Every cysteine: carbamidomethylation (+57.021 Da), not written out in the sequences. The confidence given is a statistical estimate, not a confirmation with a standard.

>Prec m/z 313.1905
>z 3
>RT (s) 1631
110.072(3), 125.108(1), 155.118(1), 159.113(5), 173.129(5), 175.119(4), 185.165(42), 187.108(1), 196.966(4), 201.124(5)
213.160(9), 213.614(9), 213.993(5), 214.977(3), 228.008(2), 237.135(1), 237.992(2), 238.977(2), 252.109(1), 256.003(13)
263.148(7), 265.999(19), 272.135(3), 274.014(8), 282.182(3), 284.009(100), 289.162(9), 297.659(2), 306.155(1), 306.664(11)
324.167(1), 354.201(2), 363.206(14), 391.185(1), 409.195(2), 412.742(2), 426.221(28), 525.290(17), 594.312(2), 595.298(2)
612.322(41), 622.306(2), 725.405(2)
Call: LVLSVHNR
Match probability: 0.99
Mods: none
Molecular formula: C41H72N14O11
Bonds covered: 7 of 7
Protein: Spliceosome associated factor 3, U4/U6 recycling protein (SART3, Q15020)
Taxon: Homo sapiens
Explained peaks:
  175.119 y1
  289.162 y2
  426.221 y3
  213.614 y3²⁺
  525.290 y4
  263.148 y4²⁺
  612.322 y5
  306.664 y5²⁺
  725.405 y6
  363.206 y6²⁺
  412.742 y7²⁺
  213.160 b2
  272.135 y2-NH3
  409.195 y3-NH3
  594.312 y5-H2O
  595.298 y5-NH3
  297.659 y5-H2O²⁺
  354.201 y6-H2O²⁺
  185.165 a2
  159.113 internal SV-CO
  173.129 internal LS-CO
  187.108 internal SV
  201.124 internal LS
  237.135 internal VH
  252.109 internal HN
  306.155 internal SVH-H2O
  324.167 internal SVH
  110.072 imm(H)

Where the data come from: Source species: Homo sapiens. The technique used to fragment the peptides was HCD.